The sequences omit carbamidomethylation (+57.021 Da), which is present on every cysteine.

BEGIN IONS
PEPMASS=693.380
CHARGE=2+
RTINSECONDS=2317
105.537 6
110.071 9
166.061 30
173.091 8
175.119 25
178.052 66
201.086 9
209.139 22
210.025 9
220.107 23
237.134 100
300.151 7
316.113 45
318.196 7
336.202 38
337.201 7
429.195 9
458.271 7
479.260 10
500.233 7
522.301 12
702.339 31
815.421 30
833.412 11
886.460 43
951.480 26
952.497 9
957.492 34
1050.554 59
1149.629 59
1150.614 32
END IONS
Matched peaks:
| m/z | ion |
|---|---|
| 110.071 | imm H |
| 175.119 | y_1+ |
| 209.139 | a_2+ |
| 237.134 | b_2+ |
| 318.196 | b_6++ |
| 336.202 | b_3+ |
| 522.301 | y_4+ |
| 833.412 | y_7-NH3+ |
| 951.480 | y_8+ |
| 1050.554 | y_9+ |
| 1149.629 | y_10+ |
Best hit: VHVVTVNDYLAR, 0.99
Modifications: none | Theoretical neutral mass: 1384.7463 Da | Matched intensity: 46% | Backbone bonds with an ion: 6 of 11 | Protein: Protein translocase subunit SecA (secA, A0A9R0NSB5) | Protein positions: 132-143 | Order not fixed by the main ion series: V1-H2, T5-V6, N7-D8, Y9-A11
Another precursor seems to contribute: AEDLAAIDESPVR (2+), giving b_2+ 201.086, b_3+ 316.113, b_4+ 429.195, y_4+ 458.271, b_5+ 500.233, y_6+ 702.339, y_7+ 815.421, y_8+ 886.460, y_9+ 957.492

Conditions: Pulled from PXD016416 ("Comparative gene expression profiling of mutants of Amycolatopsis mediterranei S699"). The biological material was derived from Amycolatopsis mediterranei S699. Proteome profiling compares wild type Amycolatopsis mediterranei S699 with the mutant DCO#34, which produces 24-desmethylrifamycin B, at 42 h and 96 h of growth to study how rifamycin and its analog are made. A strain that does not produce the analog serves as negative control. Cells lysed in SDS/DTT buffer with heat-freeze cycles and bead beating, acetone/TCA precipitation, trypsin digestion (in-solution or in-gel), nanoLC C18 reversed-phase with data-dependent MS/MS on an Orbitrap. The peptides result from digestion with trypsin. Tandem mass spectra were obtained on Q Exactive.